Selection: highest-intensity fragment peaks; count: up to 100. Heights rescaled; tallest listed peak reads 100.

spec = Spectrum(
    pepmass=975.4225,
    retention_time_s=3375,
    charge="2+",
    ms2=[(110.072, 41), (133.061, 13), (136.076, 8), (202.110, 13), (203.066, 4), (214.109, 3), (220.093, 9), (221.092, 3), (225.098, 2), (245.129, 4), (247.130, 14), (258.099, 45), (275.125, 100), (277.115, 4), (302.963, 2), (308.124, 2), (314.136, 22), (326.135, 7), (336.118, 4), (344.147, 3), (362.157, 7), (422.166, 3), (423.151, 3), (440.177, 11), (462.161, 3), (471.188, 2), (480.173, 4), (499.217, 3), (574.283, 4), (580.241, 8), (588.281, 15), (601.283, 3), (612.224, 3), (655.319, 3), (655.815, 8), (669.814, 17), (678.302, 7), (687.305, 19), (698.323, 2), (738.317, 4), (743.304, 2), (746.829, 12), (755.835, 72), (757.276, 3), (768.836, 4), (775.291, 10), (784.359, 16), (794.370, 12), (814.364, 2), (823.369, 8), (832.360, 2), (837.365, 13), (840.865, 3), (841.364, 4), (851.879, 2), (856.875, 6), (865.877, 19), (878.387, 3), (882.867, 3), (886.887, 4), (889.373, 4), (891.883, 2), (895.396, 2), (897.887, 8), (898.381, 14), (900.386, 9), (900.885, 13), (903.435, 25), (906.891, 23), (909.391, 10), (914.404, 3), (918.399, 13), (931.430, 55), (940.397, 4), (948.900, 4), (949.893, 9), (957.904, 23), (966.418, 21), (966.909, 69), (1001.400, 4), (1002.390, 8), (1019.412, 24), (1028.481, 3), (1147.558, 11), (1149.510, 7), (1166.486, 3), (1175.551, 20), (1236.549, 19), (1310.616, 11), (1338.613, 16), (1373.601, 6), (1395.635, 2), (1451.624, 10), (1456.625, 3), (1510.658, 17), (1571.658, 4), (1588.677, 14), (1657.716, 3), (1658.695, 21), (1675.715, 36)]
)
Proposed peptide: HHSHREFPFYGDYGSN
Estimated probability: 0.99
Mods: none
Chemical formula: C88H112N26O26
Monoisotopic mass: 1948.8241 Da
Precursor mass error: +3.2 ppm
Backbone bonds with an ion: 15 of 15
Protein: Histatin-1 (HTN1, P15515)
Protein's organism: Homo sapiens
Precursor neutral mass: 1948.830 Da
Fragment matches: immonium H at 110.072 | y1 at 133.061 | immonium Y at 136.076 | y2-NH3 at 203.066 | y2 at 220.093 | internal YG at 221.092 | internal HS at 225.098 | internal FP at 245.129 | a2 at 247.130 | b2 at 275.125 | y3 at 277.115 | internal YGS at 308.124 | internal YGD at 336.118 | b3-H2O at 344.147 | b3 at 362.157 | y4-H2O at 422.166 | y4-NH3 at 423.151 | y4 at 440.177 | b4 at 499.217 | internal PFYGD at 580.241 | b9++ at 588.281 | y6 at 612.224 | b5 at 655.319 | b10++ at 669.814 | b11++ at 698.323 | internal PFYGDY at 743.304 | b12-H2O++ at 746.829 | b12++ at 755.835 | y7-H2O at 757.276 | y7 at 775.291 | b6 at 784.359 | b13++ at 837.365 | b14-H2O++ at 856.875 | b14++ at 865.877 | y15-H2O++ at 897.887 | y15-NH3++ at 898.381 | b15-H2O++ at 900.386 | b15-NH3++ at 900.885 | a7 at 903.435 | y15++ at 906.891 | b15++ at 909.391 | b7-NH3 at 914.404 | b7 at 931.430 | parent-H2O++ at 966.418 | parent-NH3++ at 966.909 | y9-H2O at 1001.400 | y9-NH3 at 1002.390 | y9 at 1019.412 | b8 at 1028.481 | a9 at 1147.558 | y10 at 1166.486 | b9 at 1175.551 | a10 at 1310.616 | b10 at 1338.613 | b11 at 1395.635 | y12 at 1451.624 | b12 at 1510.658 | y13-NH3 at 1571.658 | y13 at 1588.677 | y14-H2O at 1657.716 | y14-NH3 at 1658.695 | y14 at 1675.715

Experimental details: The analysed material came from Homo sapiens. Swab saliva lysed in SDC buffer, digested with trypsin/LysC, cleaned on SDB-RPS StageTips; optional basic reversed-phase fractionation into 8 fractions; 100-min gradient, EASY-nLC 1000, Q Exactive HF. Conditions of this sample: material: saliva; clinical group: healthy. Fragmentation was carried out by HCD.